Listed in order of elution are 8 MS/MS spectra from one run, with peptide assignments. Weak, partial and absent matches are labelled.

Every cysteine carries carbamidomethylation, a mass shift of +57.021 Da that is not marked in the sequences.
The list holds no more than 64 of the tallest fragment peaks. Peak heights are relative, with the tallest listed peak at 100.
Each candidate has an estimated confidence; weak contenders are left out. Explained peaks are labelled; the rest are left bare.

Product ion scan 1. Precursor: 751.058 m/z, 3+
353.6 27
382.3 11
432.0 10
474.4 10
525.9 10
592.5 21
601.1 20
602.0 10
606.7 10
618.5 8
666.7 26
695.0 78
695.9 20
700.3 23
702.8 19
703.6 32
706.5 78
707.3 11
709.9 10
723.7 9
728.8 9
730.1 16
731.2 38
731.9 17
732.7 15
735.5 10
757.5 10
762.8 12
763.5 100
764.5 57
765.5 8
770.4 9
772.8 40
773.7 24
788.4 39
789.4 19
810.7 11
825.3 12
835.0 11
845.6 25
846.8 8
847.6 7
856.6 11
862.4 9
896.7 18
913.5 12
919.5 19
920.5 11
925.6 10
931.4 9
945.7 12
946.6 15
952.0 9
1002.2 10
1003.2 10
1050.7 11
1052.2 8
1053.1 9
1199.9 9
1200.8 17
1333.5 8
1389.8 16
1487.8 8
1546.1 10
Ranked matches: none found

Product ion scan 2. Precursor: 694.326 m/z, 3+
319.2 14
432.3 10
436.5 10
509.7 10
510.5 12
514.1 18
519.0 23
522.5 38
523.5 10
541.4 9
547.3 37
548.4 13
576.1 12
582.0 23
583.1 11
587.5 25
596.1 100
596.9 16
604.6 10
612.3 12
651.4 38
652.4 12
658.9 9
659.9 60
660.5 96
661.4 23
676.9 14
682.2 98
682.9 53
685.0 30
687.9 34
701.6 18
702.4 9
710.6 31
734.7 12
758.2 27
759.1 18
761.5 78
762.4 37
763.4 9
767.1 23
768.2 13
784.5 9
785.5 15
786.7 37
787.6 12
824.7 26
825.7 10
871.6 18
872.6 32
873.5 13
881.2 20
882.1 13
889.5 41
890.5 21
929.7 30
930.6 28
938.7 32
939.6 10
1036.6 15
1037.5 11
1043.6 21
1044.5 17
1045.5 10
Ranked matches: not identified

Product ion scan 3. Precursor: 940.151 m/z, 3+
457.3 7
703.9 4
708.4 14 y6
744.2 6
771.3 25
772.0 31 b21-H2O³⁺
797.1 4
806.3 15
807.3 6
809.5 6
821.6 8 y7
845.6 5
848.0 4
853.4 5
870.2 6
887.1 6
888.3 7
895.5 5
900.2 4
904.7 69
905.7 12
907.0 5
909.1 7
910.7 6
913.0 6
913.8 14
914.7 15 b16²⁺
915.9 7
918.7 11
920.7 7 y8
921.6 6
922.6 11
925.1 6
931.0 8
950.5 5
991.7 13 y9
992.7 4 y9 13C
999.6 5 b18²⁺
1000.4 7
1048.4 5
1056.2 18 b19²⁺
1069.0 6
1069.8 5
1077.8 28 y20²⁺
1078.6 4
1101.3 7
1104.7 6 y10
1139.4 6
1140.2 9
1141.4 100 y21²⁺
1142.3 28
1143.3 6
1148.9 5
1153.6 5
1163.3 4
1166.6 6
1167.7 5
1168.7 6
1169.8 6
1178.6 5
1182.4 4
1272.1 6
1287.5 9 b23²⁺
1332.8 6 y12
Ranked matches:
#1 YLEMKPGAVSHCLNNLAVLGYLEAR	80%
#2 YLEMKPGAVNHCLSNLAVLGYLEAR	15%
More than one sequence is compatible with the scan.

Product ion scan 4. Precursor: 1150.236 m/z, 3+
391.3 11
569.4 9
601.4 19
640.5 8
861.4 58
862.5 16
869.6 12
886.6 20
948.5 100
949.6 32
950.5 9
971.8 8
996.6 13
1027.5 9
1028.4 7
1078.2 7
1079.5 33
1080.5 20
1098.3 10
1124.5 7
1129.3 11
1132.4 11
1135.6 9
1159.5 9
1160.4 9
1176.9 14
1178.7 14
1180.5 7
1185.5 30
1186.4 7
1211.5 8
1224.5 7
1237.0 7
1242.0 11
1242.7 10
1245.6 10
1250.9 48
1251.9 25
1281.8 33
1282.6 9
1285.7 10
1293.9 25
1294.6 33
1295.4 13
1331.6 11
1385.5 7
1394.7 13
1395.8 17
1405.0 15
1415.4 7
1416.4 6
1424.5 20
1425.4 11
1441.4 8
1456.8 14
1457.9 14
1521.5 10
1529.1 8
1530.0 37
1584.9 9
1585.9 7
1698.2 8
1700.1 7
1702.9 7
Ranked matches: no confident match

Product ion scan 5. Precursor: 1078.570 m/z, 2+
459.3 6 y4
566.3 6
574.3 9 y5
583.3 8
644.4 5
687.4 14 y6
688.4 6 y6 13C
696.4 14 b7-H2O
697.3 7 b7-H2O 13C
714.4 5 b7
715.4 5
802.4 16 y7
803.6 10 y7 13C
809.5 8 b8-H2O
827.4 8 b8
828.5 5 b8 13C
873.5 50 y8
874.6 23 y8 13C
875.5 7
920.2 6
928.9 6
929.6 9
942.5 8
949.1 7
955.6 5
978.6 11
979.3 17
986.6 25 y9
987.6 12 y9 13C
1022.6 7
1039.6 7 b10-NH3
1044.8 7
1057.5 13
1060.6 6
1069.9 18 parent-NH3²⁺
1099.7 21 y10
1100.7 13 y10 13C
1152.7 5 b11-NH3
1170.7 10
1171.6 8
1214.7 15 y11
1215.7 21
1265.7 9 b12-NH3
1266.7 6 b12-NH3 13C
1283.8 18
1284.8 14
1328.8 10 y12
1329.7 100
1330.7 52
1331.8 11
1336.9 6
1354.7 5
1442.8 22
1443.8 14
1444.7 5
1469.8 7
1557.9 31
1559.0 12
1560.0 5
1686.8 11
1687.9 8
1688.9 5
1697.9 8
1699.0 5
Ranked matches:
#1 LSVGLEDINDLIADLDQALK picked at isotope +1	90%
PTMs: none

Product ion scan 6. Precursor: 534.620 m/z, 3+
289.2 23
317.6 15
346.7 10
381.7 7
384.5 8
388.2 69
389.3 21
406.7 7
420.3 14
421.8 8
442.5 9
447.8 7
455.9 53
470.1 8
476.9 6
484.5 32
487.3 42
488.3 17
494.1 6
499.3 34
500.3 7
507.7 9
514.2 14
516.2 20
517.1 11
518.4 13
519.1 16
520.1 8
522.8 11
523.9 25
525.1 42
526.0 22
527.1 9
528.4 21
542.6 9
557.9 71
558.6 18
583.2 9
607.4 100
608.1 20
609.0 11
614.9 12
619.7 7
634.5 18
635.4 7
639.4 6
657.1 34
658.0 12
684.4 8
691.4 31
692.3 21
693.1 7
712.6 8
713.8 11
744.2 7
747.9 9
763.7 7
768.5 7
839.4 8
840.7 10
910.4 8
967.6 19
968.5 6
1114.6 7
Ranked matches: unassigned

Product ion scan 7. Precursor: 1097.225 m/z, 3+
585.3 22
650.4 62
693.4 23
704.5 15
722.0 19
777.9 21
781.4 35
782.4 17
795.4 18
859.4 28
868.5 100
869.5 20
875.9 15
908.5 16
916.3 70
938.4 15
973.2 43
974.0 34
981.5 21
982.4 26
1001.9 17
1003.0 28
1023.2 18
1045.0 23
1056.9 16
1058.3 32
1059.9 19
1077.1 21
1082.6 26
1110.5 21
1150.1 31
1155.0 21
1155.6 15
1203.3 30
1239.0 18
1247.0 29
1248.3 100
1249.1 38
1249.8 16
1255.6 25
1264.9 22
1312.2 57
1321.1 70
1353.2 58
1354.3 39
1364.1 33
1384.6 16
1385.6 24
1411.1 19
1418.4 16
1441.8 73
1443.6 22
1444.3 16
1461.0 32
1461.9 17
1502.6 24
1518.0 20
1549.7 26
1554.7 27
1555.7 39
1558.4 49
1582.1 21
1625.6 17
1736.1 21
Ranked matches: unknown

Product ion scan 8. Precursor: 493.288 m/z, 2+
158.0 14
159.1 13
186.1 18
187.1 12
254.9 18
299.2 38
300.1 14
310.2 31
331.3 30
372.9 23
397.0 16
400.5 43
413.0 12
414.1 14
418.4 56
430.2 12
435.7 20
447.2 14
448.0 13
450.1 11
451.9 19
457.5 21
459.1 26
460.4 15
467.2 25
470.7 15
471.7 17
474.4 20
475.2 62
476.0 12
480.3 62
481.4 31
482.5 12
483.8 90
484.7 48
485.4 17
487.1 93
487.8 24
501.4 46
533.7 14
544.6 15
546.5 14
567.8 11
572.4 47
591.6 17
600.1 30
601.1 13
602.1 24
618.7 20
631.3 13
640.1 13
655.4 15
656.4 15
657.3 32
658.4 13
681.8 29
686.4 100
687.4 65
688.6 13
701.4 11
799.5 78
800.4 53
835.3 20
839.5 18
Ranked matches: none found

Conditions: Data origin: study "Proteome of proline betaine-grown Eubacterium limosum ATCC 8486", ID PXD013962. This one is from Eubacterium limosum. The sample: strain: ATCC 8486; material: cells; medium: defined medium with 50 mM proline betaine; treatment: growth substrate proline betaine. The protease here was trypsin. Mass spectrometer used: Orbitrap Fusion. Fragment masses are of low resolution, good to about 0.5 m/z.